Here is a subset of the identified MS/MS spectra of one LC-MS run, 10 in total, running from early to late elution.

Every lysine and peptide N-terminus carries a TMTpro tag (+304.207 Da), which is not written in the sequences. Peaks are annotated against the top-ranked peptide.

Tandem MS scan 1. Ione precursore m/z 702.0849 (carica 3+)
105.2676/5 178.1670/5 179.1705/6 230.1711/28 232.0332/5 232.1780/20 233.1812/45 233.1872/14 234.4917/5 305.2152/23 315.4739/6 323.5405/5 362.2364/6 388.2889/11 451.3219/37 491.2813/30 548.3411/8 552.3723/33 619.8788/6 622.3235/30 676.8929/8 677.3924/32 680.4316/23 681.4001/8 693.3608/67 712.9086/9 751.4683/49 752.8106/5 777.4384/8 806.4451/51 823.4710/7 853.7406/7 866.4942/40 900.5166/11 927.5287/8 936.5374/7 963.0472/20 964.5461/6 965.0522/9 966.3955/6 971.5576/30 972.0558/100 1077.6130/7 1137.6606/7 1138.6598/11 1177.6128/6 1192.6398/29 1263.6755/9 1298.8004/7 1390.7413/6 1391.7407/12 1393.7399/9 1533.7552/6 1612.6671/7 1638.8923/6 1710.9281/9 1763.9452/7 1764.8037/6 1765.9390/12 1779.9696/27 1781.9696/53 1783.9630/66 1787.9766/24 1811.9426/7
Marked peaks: 451.3219 y1 +K, 552.3723 y2 +T, 680.4316 y3 +Q, 751.4683 y4 +A, 866.4942 y5 +D, 1298.8004 y6 +K, 362.2364 b1 +G, 491.2813 b2 +E, 622.3235 b3 +M, 693.3608 b4 +A, 806.4451 b5 +I, 619.8788 b6^2+ +K, 677.3924 b7^2+ +D, 712.9086 b8^2+ +A, 305.2152 cleaved tag
Ranking:
1. GEMAIKDAQTK 99%
Mods: only the fixed ones; Calculated monoisotopic mass: 2103.2180 Da; Share of listed intensity explained: 38%; Residues whose order the peaks leave open: none

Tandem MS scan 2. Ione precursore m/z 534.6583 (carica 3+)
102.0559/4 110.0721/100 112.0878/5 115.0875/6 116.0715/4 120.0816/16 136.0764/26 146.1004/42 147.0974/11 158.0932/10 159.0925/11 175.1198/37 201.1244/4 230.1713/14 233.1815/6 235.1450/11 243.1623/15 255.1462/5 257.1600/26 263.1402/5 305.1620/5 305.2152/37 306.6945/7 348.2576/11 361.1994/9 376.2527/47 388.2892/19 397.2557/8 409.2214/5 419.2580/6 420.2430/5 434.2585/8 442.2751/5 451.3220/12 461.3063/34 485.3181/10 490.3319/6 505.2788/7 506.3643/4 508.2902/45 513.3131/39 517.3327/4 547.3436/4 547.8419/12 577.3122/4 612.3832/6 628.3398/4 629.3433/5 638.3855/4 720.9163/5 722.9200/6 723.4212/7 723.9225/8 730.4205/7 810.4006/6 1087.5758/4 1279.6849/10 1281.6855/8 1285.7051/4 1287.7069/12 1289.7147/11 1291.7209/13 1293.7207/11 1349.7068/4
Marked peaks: 175.1198 y1 +R, 409.2214 y3 +SF, 508.2902 y4 +V, 434.2585 b1 +E, 547.3436 b2 +L, 490.3319 b3^2+ +K, 547.8419 b4^2+ +D, 158.0932 y1-NH3, 305.1620 y2-NH3, 102.0559 Imm-E, 112.0878 Imm-R-NH3, 120.0816 Imm-F, 305.2152 cleaved tag
Ranking:
1. ELKDVSFR 99%
Mods: only the fixed ones; Calculated monoisotopic mass: 1600.9434 Da; Share of listed intensity explained: 23%; Residues whose order the peaks leave open: S6-F7

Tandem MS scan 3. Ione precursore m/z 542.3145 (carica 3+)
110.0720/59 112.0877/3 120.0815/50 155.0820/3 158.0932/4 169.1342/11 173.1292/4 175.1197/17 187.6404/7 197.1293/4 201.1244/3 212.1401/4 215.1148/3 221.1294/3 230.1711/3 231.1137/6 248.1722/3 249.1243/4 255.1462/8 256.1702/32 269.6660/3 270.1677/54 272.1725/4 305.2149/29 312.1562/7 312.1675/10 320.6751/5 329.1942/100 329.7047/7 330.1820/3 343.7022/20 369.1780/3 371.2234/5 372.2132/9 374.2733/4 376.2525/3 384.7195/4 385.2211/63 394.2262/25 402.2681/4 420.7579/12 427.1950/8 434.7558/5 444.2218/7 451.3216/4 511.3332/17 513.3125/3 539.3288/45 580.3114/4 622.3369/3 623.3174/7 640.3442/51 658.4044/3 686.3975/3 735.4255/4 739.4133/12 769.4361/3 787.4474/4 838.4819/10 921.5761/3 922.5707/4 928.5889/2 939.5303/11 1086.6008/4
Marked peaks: 175.1197 y1 +R, 272.1725 y2 +P, 329.1942 y3 +G, 444.2218 y4 +D, 640.3442 y6 +PV, 320.6751 y6^2+, 739.4133 y7 +V, 838.4819 y8 +V, 939.5303 y9 +T, 1086.6008 y10 +F, 402.2681 b1 +P, 539.3288 b2 +H, 270.1677 b2^2+, 686.3975 b3 +F, 343.7022 b3^2+, 787.4474 b4 +T, 394.2262 b4^2+, 158.0932 y1-NH3, 255.1462 y2-NH3, 312.1675 y3-NH3, 427.1950 y4-NH3, 622.3369 y6-H2O, 623.3174 y6-NH3, 769.4361 b4-H2O, 385.2211 b4-H2O^2+, 434.7558 b5-H2O^2+, 374.2733 a1, 511.3332 a2, 658.4044 a3, 155.0820 GP internal, 169.1342 VP-CO internal, 173.1292 TV-CO internal, 197.1293 VP internal, 201.1244 TV internal, 221.1294 FT-CO internal, 231.1137 FT-H2O internal, 249.1243 FT internal, 312.1562 PVD internal, 369.1780 PVDG internal, 110.0720 Imm-H, 112.0877 Imm-R-NH3, 120.0815 Imm-F, 305.2149 cleaved tag
Ranking:
1. PHFTVVPVDGPR 99%
Mods: only the fixed ones; Calculated monoisotopic mass: 1623.9058 Da; Share of listed intensity explained: 85%; Residues whose order the peaks leave open: P7-V8

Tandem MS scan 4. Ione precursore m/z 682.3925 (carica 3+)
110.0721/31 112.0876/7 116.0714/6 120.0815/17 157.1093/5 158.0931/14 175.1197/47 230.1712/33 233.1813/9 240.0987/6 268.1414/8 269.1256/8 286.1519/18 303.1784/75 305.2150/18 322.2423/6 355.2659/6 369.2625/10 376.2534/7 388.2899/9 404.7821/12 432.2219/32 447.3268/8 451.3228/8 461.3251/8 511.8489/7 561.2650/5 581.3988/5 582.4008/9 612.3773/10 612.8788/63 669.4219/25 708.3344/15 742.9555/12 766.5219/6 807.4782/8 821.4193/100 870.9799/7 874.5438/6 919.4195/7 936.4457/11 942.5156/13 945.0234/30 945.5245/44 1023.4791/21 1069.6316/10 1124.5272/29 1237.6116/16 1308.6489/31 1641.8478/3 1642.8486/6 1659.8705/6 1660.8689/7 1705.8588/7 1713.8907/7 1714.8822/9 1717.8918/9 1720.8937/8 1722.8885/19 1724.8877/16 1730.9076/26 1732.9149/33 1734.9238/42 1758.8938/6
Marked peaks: 175.1197 y1 +R, 303.1784 y2 +Q, 432.2219 y3 +E, 561.2650 y4 +E, 708.3344 y5 +F, 821.4193 y6 +I, 936.4457 y7 +D, 1023.4791 y8 +S, 1124.5272 y9 +T, 1237.6116 y10 +L, 1308.6489 y11 +A, 369.2625 b1^2+ +K, 404.7821 b2^2+ +A, 461.3251 b3^2+ +L, 511.8489 b4^2+ +T, 612.8788 b6^2+ +SD, 669.4219 b7^2+ +I, 742.9555 b8^2+ +F, 807.4782 b9^2+ +E, 157.1093 y1-H2O, 158.0931 y1-NH3, 286.1519 y2-NH3, 919.4195 y7-NH3, 112.0876 Imm-R-NH3, 120.0815 Imm-F, 305.2150 cleaved tag
Ranking:
1. KALTSDIFEEQR 99%
Mods: only the fixed ones; Calculated monoisotopic mass: 2044.1450 Da; Share of listed intensity explained: 55%; Residues whose order the peaks leave open: none

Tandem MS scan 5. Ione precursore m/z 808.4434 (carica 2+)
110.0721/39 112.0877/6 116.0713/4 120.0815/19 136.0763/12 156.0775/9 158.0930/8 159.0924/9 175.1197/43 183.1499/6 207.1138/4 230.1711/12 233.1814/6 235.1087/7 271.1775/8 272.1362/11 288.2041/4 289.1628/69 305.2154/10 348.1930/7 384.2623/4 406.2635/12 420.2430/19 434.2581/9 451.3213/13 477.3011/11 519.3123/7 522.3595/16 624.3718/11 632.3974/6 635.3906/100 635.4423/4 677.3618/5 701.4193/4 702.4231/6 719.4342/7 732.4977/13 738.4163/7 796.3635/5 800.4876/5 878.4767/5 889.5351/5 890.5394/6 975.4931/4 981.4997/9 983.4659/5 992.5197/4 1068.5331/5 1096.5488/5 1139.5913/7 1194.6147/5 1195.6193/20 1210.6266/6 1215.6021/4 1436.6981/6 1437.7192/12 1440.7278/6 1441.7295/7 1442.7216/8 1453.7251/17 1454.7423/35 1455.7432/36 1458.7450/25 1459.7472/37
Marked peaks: 175.1197 y1 +R, 288.2041 y2 +L, 635.3906 y5 +SFL, 878.4767 y7 +QD, 992.5197 y8 +N, 1139.5913 y9 +F, 1210.6266 y10 +A, 406.2635 b1 +T, 477.3011 b2 +A, 624.3718 b3 +F, 738.4163 b4 +N, 981.4997 b6 +QD, 1068.5331 b7 +S, 1215.6021 b8 +F, 158.0930 y1-NH3, 271.1775 y2-NH3, 384.2623 y3-NH3, 975.4931 y8-NH3, 348.1930 SFL internal, 112.0877 Imm-R-NH3, 120.0815 Imm-F, 305.2154 cleaved tag
Ranking:
1. TAFNQDSFLLR 99%
Mods: only the fixed ones; Calculated monoisotopic mass: 1614.8690 Da; Share of listed intensity explained: 35%; Residues whose order the peaks leave open: Q5-D6
Another precursor seems to contribute: DVLSVAFSSDNR [z=2] - 289.1628 y2, 519.3123 b2, 632.3974 b3, 719.4342 b4, 796.3635 y7, 889.5351 b6, 1194.6147 y11

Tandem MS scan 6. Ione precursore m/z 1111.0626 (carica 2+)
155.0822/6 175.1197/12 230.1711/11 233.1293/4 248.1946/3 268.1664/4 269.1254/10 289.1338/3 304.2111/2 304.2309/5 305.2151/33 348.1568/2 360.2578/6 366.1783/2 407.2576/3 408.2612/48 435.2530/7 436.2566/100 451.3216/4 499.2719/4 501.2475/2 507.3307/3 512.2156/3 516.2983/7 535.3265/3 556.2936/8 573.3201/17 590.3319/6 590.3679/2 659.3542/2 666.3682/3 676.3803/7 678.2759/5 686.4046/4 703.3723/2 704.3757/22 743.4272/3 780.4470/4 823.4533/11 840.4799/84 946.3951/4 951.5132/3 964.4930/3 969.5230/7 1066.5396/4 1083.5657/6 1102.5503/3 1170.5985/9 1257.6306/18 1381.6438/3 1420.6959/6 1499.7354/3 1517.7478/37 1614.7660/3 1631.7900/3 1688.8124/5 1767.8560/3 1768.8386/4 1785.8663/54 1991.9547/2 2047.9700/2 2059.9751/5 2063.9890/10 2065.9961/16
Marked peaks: 175.1197 y1 +R, 516.2983 y4 +PLM, 573.3201 y5 +G, 686.4046 y6 +I, 743.4272 y7 +G, 840.4799 y8 +P, 969.5230 y9 +E, 1083.5657 y10 +N, 1170.5985 y11 +S, 1257.6306 y12 +S, 1420.6959 y13 +Y, 1517.7478 y14 +P, 1631.7900 y15 +N, 1688.8124 y16 +G, 1785.8663 y17 +P, 436.2566 b1 +M, 590.3319 b3 +PG, 704.3757 b4 +N, 964.4930 b6 +PY, 1381.6438 b10, 289.1338 y2-NH3, 499.2719 y4-NH3, 556.2936 y5-NH3, 823.4533 y8-NH3, 951.5132 y9-H2O, 1066.5396 y10-NH3, 1499.7354 y14-H2O, 1614.7660 y15-NH3, 1767.8560 y17-H2O, 1768.8386 y17-NH3, 408.2612 a1, 676.3803 a4, 1102.5503 prec-NH3^2+, 155.0822 PG internal, 268.1664 PGI internal, 269.1254 PGN internal, 348.1568 PYS internal, 366.1783 PGNP internal, 535.3265 PGIGPL internal, 678.2759 PYSSNE internal, 305.2151 cleaved tag
Ranking:
1. MPGNPYSSNEPGIGPLMR 99%
Mods: only the fixed ones; Calculated monoisotopic mass: 2220.0992 Da; Share of listed intensity explained: 84%; Residues whose order the peaks leave open: P15-M17

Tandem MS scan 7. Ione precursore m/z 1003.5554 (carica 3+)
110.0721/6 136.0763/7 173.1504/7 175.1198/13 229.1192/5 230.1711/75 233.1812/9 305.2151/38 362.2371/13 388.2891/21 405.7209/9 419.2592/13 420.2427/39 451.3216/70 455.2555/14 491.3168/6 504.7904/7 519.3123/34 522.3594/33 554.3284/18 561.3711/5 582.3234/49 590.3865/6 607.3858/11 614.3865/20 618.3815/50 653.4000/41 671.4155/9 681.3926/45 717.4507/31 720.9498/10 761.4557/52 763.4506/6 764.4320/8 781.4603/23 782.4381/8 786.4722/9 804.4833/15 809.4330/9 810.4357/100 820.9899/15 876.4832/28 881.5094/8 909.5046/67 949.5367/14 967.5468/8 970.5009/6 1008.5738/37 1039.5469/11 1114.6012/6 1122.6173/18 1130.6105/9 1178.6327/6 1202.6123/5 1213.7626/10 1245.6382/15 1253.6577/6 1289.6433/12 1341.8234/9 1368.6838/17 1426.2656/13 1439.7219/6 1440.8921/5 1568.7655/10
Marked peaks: 451.3216 y1 +K, 522.3594 y2 +A, 653.4000 y3 +M, 781.4603 y4 +Q, 1213.7626 y5 +K, 607.3858 y5^2+, 1341.8234 y6 +Q, 671.4155 y6^2+, 1440.8921 y7 +V, 720.9498 y7^2+, 820.9899 y9^2+ +AE, 362.2371 b1 +G, 419.2592 b2 +G, 582.3234 b3 +Y, 681.3926 b4 +V, 810.4357 b5 +E, 909.5046 b6 +V, 1008.5738 b7 +V, 1122.6173 b8 +N, 1253.6577 b9 +M, 1368.6838 b10 +D, 1439.7219 b11 +A, 1568.7655 b12 +E, 1114.6012 b15^2+ +VQK, 1178.6327 b16^2+ +Q, 763.4506 y4-H2O, 764.4320 y4-NH3, 554.3284 a3, 782.4381 a5, 881.5094 a6, 229.1192 VE internal, 561.3711 QK internal, 136.0763 Imm-Y, 305.2151 cleaved tag
Ranking:
1. GGYVEVVNMDAEVQKQMAK 99%
Mods: only the fixed ones; Calculated monoisotopic mass: 3007.6292 Da; Share of listed intensity explained: 57%; Residues whose order the peaks leave open: none

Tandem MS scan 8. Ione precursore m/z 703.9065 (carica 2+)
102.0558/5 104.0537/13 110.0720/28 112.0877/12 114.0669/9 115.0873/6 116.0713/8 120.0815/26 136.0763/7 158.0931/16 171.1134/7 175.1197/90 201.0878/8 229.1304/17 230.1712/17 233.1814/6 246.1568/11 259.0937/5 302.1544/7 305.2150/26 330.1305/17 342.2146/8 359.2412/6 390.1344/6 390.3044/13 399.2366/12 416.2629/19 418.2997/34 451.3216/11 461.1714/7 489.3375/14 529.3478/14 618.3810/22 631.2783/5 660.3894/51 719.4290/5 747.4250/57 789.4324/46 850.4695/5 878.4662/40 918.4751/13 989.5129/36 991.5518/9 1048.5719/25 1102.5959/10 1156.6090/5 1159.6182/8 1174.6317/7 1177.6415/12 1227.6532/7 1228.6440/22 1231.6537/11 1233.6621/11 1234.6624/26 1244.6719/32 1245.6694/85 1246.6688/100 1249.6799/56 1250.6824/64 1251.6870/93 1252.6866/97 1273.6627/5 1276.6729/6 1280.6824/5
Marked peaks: 175.1197 y1 +R, 246.1568 y2 +A, 359.2412 y3 +L, 416.2629 y4 +G, 529.3478 y5 +L, 660.3894 y6 +M, 789.4324 y7 +E, 918.4751 y8 +E, 989.5129 y9 +A, 418.2997 b1 +L, 489.3375 b2 +A, 618.3810 b3 +E, 747.4250 b4 +E, 878.4662 b5 +M, 991.5518 b6 +L, 1048.5719 b7 +G, 158.0931 y1-NH3, 229.1304 y2-NH3, 342.2146 y3-NH3, 399.2366 y4-NH3, 390.3044 a1, 719.4290 a4, 850.4695 a5, 302.1544 MLG internal, 330.1305 AEE internal, 390.1344 EEM internal, 461.1714 AEEM internal, 102.0558 Imm-E, 104.0537 Imm-M, 112.0877 Imm-R-NH3, 305.2150 cleaved tag
Ranking:
1. LAEEMLGLAR 99%
Mods: only the fixed ones; Calculated monoisotopic mass: 1405.7924 Da; Share of listed intensity explained: 45%; Residues whose order the peaks leave open: none

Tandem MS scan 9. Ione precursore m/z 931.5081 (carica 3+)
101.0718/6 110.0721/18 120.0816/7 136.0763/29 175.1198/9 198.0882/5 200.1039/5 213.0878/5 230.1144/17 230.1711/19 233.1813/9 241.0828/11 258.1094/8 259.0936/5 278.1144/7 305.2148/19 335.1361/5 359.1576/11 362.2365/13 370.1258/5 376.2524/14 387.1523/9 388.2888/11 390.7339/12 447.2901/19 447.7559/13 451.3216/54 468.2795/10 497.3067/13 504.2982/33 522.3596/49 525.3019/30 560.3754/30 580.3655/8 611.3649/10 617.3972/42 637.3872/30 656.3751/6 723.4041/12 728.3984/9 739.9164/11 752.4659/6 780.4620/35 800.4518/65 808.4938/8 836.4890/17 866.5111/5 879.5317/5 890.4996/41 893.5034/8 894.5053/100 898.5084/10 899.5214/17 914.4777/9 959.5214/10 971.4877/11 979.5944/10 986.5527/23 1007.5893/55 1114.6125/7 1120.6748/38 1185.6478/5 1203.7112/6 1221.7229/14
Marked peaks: 451.3216 y1 +K, 522.3596 y2 +A, 637.3872 y3 +D, 800.4518 y4 +Y, 899.5214 y5 +V, 986.5527 y6 +S, 1114.6125 y7 +Q, 1185.6478 y8 +A, 376.2524 b1 +A, 447.2901 b2 +A, 560.3754 b3 +L, 617.3972 b4 +G, 780.4620 b5 +Y, 894.5053 b6 +N, 1007.5893 b7 +I, 1120.6748 b8 +L, 1221.7229 b9 +T, 1203.7112 b9-H2O, 752.4659 a5, 866.5111 a6, 979.5944 a7, 200.1039 AQ internal, 230.1144 TQ internal, 241.0828 EE-H2O internal, 258.1094 QE internal, 259.0936 EE internal, 278.1144 YN internal, 335.1361 GYN internal, 359.1576 TQE internal, 387.1523 QEE internal, 101.0718 Imm-Q, 136.0763 Imm-Y, 305.2148 cleaved tag
Ranking:
1. AALGYNILTQEEAQSVYDAK 99%
Mods: only the fixed ones; Calculated monoisotopic mass: 2791.4889 Da; Share of listed intensity explained: 66%; Residues whose order the peaks leave open: Q10-E12

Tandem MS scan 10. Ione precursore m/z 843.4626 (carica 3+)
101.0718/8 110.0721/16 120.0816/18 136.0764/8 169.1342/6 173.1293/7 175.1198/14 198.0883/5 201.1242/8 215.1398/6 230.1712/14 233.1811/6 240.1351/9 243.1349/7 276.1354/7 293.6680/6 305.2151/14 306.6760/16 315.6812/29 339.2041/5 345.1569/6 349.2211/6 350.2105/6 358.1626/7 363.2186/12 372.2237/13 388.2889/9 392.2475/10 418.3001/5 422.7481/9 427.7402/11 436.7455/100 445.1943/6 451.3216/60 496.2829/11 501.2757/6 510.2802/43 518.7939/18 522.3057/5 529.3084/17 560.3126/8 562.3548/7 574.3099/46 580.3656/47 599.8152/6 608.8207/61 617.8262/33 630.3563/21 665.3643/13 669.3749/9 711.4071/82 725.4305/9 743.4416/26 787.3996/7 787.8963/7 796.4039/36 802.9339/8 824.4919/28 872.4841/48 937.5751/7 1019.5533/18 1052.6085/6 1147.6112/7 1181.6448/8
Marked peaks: 451.3216 y1 +K, 580.3656 y2 +E, 711.4071 y3 +M, 824.4919 y4 +I, 937.5751 y5 +L, 1052.6085 y6 +D, 1181.6448 y7 +E, 392.2475 b1 +S, 529.3084 b2 +H, 630.3563 b3 +T, 315.6812 b3^2+, 743.4416 b4 +L, 372.2237 b4^2+, 872.4841 b5 +E, 436.7455 b5^2+, 1019.5533 b6 +F, 510.2802 b6^2+, 1147.6112 b7 +Q, 574.3099 b7^2+, 617.8262 b8^2+ +S, 796.4039 b11^2+ +LED, 562.3548 y2-H2O, 306.6760 b3-H2O^2+, 725.4305 b4-H2O, 363.2186 b4-H2O^2+, 427.7402 b5-H2O^2+, 501.2757 b6-H2O^2+, 608.8207 b8-H2O^2+, 665.3643 b9-H2O^2+, 787.3996 b11-H2O^2+, 787.8963 b11-NH3^2+, 173.1293 SL-CO internal, 201.1242 SL internal, 215.1398 TL internal, 243.1349 LE internal, 276.1354 FQ internal, 358.1626 LED internal, 445.1943 SLED internal, 101.0718 Imm-Q, 110.0721 Imm-H, 120.0816 Imm-F, 305.2151 cleaved tag
Ranking:
1. SHTLEFQSLEDLIMEK 99%
Mods: only the fixed ones; Calculated monoisotopic mass: 2527.3489 Da; Share of listed intensity explained: 84%; Residues whose order the peaks leave open: none

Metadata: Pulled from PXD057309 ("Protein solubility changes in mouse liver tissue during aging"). Species of origin: Mus musculus. The sample: run type: fraction series; material: liver; fraction: 48. Proteins were subjected to digestion with trypsin. Fragmentation by HCD; spectra measured on Orbitrap Exploris 480.